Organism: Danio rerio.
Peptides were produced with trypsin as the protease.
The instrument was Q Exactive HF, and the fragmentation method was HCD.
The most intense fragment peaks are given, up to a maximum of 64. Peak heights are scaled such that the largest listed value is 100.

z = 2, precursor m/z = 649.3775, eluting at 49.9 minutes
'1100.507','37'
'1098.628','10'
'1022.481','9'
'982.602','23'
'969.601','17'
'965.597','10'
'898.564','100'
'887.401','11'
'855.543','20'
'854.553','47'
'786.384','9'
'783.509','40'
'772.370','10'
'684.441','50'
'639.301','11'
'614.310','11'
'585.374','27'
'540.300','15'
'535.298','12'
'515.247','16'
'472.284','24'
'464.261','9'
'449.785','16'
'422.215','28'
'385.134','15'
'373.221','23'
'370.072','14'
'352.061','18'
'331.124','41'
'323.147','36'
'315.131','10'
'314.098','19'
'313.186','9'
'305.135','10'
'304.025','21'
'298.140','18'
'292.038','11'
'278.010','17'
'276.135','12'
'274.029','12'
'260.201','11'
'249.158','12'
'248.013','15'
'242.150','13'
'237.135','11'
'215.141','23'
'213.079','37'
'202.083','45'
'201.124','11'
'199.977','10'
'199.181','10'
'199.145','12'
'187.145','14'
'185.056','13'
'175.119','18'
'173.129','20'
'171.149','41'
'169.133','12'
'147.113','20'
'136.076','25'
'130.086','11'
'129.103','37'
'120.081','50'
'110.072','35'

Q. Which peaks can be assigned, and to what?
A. y1 at 175.119, y3 at 373.221, y4 at 472.284, y5 at 585.374, y6 at 684.441, y7 at 783.509, y8 at 854.553, y9 at 982.602, b5 at 515.247, b6 at 614.310, b2-H2O at 185.056, b3-H2O at 298.140, IQA internal at 313.186

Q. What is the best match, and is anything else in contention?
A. {"DSIQAVVIVPTR": "confident"}